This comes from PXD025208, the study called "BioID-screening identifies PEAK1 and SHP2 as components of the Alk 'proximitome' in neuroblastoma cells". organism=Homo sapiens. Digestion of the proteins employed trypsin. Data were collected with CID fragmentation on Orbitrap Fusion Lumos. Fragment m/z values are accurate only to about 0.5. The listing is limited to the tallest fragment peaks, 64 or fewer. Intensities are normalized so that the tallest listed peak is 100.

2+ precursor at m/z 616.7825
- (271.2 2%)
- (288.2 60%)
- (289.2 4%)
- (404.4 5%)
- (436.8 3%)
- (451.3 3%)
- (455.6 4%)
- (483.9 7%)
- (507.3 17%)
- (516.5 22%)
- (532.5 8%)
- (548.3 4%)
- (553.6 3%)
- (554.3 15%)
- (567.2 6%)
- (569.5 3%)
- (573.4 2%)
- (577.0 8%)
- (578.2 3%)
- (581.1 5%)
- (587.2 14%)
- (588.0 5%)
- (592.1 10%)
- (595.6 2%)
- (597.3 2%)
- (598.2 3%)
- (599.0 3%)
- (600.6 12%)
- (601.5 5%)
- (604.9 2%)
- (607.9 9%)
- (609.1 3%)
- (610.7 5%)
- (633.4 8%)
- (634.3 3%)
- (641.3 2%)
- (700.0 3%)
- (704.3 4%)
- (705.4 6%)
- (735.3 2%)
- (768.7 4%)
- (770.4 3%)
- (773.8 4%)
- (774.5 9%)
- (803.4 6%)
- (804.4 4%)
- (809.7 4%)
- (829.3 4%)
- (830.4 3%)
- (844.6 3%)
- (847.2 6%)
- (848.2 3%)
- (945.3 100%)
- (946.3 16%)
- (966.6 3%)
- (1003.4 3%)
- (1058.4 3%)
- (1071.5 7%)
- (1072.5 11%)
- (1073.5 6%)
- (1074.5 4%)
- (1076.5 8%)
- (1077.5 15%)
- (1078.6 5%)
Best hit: (tmtpro)-VC(mmts)C(mmts)QDIR
Chance of being right: 85%
Other possibilities: none of these 15%
Mods: a TMTpro tag on the N-terminus, methylthio (MMTS) blocking on C2 and methylthio (MMTS) blocking on C3
Explained intensity: 38%
Protein match: pre-rRNA 2'-O-ribose RNA methyltransferase FTSJ3 (FTSJ3, Q8IY81)
Species: Homo sapiens
What each peak is:
mz,ion
288.2,y2
829.3,y6
404.4,b1
945.3,b5
1058.4,b6
271.2,y2-NH3
607.9,prec-H2O 2+
946.3,b5 isotope